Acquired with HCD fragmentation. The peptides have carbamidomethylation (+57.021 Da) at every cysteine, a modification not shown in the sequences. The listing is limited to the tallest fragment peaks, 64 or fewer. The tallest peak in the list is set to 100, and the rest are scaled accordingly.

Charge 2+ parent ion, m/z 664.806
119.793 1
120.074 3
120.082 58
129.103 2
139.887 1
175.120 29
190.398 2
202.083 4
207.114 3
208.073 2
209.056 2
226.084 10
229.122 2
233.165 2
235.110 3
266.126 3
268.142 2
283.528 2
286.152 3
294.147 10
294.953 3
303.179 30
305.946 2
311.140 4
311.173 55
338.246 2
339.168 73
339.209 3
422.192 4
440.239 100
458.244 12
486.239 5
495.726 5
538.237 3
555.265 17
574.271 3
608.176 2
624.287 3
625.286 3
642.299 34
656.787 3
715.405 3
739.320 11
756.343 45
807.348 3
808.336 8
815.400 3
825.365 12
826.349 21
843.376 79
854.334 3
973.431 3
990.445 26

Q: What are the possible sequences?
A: (pyro)-QNLFSNSDHQR (0.99)

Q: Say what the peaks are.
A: [(120.082, "F immonium"), (175.120, "y1"), (202.083, "int(SN)"), (207.114, "int(FS-CO)"), (208.073, "b2-H2O"), (209.056, "b2-NH3"), (226.084, "b2"), (235.110, "int(FS)"), (266.126, "int(HQ)"), (286.152, "y2-NH3"), (303.179, "y2"), (311.173, "a3"), (339.168, "b3"), (422.192, "y7²⁺"), (440.239, "y3"), (458.244, "a4"), (486.239, "b4"), (495.726, "y8²⁺"), (538.237, "y4-NH3"), (555.265, "y4"), (624.287, "y5-H2O"), (642.299, "y5"), (739.320, "y6-NH3"), (756.343, "y6"), (825.365, "y7-H2O"), (826.349, "y7-NH3"), (843.376, "y7"), (990.445, "y8")]